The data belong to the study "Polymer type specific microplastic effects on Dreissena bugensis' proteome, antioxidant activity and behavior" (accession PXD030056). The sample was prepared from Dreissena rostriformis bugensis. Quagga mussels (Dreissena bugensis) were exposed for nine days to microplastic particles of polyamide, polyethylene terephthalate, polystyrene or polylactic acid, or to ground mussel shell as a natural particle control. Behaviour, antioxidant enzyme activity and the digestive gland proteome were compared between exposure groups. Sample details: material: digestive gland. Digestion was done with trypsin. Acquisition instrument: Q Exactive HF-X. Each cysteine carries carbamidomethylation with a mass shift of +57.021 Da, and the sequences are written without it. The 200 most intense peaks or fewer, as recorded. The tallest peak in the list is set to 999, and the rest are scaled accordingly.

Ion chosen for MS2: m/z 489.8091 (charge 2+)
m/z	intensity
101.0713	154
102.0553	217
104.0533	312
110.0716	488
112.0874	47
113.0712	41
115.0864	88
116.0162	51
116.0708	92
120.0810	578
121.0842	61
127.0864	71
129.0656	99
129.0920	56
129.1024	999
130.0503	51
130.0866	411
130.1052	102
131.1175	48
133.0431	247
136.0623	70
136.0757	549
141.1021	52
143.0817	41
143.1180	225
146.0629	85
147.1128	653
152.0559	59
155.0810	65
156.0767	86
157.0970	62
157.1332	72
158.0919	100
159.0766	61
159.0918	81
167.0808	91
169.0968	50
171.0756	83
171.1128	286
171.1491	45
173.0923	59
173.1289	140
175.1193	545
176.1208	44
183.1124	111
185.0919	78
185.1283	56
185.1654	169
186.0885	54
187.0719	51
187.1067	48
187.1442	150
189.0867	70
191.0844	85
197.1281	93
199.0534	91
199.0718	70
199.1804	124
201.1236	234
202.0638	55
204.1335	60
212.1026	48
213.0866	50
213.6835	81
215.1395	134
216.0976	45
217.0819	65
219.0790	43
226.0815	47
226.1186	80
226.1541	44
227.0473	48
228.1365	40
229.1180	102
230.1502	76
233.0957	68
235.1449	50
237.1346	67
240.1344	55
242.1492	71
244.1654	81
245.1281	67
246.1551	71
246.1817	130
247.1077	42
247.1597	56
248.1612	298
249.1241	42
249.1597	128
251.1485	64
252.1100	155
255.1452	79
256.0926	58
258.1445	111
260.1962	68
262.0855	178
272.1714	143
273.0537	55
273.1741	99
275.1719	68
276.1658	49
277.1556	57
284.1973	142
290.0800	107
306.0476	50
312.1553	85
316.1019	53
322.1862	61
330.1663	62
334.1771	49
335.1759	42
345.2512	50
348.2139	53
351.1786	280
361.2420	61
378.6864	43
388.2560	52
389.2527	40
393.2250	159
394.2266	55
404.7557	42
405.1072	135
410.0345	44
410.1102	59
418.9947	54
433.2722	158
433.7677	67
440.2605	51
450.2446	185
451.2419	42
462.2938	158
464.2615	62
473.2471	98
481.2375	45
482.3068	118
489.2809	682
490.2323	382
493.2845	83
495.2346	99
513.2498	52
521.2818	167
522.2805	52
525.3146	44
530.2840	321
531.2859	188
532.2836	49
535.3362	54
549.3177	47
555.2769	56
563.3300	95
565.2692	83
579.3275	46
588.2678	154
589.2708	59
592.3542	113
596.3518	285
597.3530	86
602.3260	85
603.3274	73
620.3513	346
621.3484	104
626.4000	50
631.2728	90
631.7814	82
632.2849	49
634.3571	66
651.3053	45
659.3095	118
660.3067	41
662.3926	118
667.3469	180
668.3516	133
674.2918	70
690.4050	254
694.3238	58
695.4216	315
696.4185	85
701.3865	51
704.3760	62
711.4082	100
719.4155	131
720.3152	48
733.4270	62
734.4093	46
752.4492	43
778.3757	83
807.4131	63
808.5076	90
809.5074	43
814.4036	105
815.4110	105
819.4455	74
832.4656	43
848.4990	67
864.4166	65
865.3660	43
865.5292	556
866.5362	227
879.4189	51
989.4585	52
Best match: IGLVNHVVK
Estimated confidence: 99%
Mods: none
Formula: C45H79N13O11
Calculated mass: 977.6022 Da
Explained intensity: 27%
Bond coverage: 8 of 8
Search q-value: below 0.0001
Explained peaks:
147.1128 y1
246.1817 y2
345.2512 y3
482.3068 y4
596.3518 y5
695.4216 y6
348.2139 y6++
808.5076 y7
404.7557 y7++
865.5292 y8
433.2722 y8++
171.1128 b2
284.1973 b3
129.1024 y1-H2O
130.0866 y1-NH3
579.3275 y5-NH3
848.4990 y8-NH3
143.1180 a2
351.1786 int. VNH
450.2446 int. VNHV
464.2615 int. LVNH
110.0716 immonium H
130.1052 y1-H2O isotope
597.3530 y5 isotope
696.4185 y6 isotope
809.5074 y7 isotope
866.5362 y8 isotope